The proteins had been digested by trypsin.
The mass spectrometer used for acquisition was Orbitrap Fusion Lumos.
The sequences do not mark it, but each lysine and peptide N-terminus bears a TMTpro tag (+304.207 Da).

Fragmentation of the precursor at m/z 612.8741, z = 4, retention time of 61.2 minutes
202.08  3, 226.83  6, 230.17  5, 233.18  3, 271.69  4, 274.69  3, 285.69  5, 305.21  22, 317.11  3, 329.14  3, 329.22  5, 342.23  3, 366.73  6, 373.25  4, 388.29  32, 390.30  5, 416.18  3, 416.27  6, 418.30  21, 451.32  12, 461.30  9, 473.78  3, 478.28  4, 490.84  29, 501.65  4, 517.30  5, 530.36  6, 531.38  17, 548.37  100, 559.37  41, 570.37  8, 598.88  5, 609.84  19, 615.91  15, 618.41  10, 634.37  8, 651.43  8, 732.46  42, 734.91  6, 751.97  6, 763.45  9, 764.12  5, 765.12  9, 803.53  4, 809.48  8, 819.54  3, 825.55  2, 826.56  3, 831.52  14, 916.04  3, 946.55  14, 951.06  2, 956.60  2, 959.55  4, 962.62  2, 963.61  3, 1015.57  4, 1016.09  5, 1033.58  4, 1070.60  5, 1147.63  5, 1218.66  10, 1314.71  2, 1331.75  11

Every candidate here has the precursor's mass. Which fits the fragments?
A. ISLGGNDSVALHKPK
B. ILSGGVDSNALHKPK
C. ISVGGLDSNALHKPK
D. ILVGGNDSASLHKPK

(B)
In terms of matched b and y ions, the counts are 19 for A, 27 for B, 22 for C and 16 for D.

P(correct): 99%
Annotation: int. SN (202.08) | y2++ (274.69) | whole tag (305.21) | int. DSN (317.11) | int. GGVD (329.14) | y4+++ (373.25) | a1 (390.30) | int. VDSN (416.18) | b1 (418.30) | y1 (451.32) | y3++ (490.84) | y8+++ (501.65) | y2-H2O (530.36) | b2 (531.38) | y2 (548.37) | y4++ (559.37) | int. HK (570.37) | y5++ (615.91) | b3 (618.41) | b13+++ (634.37) | y6++ (651.43) | b5 (732.46) | b12++ (734.91) | y8++ (751.97) | a6 (803.53) | y9++ (809.48) | b6 (831.52) | y12++ (916.04) | b7 (946.55) | b13++ (951.06) | y13++ (959.55) | b8-H2O (1015.57) | y14++ (1016.09) | b8 (1033.58) | b9 (1147.63) | b10 (1218.66) | b11-NH3 (1314.71) | b11 (1331.75)